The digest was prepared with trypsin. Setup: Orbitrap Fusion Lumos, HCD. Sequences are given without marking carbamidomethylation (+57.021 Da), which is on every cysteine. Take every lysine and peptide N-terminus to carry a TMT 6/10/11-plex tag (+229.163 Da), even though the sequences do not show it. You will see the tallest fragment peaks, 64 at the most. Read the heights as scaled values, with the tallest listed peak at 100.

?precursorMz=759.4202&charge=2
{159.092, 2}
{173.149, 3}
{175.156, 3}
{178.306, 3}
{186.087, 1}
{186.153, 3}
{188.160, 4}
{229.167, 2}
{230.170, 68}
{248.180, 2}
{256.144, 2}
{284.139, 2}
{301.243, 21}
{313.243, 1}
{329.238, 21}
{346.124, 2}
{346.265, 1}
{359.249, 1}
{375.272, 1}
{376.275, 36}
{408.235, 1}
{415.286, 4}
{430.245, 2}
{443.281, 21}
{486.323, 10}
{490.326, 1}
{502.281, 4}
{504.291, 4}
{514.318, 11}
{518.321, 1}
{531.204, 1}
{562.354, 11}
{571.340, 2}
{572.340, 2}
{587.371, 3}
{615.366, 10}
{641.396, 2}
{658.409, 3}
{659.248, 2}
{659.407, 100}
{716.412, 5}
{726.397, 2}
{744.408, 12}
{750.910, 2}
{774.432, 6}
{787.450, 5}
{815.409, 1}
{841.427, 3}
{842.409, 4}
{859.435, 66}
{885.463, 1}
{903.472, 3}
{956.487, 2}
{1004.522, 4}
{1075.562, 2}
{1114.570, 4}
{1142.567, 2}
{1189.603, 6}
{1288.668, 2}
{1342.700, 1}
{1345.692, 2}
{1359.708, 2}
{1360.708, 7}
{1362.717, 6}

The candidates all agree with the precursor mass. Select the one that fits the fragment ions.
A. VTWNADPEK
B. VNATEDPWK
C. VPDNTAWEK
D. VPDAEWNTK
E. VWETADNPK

B: VNATEDPWK. b and y ions that find a matching peak: 4 for A, 16 for B, 4 for C, 4 for D and 5 for E.

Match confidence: secure
Labelled peaks:
659.41,y3
230.17,tag ion
859.44,b6
376.28,y1
329.24,b1
301.24,a1
443.28,b2
744.41,b5
562.35,y2
514.32,b3
615.37,b4
486.32,a3
1189.60,y8
774.43,y4
716.41,a5
842.41,b6-17
1004.52,y6
1114.57,a8
415.29,a2
587.37,a4
841.43,b6-18
903.47,y5
284.14,internal PW
750.91,precursor-17^2
641.40,y3-18
1075.56,y7
956.49,b7
256.14,internal PW-28
726.40,b5-18
1142.57,b8
346.12,internal TED
159.09,immonium W
885.46,y5-18
359.25,y1-17
186.09,internal NA